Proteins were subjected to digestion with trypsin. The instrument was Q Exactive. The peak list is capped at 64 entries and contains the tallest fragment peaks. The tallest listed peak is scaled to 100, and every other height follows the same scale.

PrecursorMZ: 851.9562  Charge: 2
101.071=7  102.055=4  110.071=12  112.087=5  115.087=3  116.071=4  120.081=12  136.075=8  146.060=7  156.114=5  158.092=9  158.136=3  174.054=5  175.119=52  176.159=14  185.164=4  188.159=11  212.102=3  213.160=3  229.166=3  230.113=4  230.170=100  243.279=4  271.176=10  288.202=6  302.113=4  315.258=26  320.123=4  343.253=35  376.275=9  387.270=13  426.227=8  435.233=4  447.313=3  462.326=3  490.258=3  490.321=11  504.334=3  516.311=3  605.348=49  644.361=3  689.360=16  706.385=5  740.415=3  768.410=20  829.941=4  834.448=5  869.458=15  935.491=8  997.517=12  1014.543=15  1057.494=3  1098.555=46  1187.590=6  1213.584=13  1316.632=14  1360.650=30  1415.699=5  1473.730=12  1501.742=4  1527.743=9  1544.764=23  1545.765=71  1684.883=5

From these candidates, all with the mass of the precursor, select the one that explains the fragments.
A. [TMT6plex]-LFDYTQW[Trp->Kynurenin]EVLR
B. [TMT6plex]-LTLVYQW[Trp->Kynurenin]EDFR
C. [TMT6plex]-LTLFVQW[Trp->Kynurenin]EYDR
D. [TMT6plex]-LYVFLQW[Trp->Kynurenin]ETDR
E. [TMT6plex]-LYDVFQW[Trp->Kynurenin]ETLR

Option A. Looking at matched b and y ions, we get 19 for A, 3 for B, 3 for C, 3 for D and 5 for E.

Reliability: probable
Fragment assignments: y1 175.119; y2 288.202; y3 387.270; y4 516.311; y5 706.385; y6 834.448; y7 935.491; y8 1098.555; y9 1213.584; y10 1360.650; b1 343.253; b2 490.321; b3 605.348; b4 768.410; b5 869.458; b6 997.517; b7 1187.590; b8 1316.632; b9 1415.699; y1-NH3 158.092; y2-NH3 271.176; y5-NH3 689.360; a1 315.258; a2 462.326; a4 740.415; internal VL-CO 185.164; internal TQ-H2O 212.102; internal VL 213.160; internal TQ 230.113; internal W[Trp->Kynurenin]E-H2O 302.113; internal W[Trp->Kynurenin]E 320.123; Q immonium 101.071; E immonium 102.055; R-NH3 immonium 112.087; F immonium 120.081; Y immonium 136.075; tag ion 230.170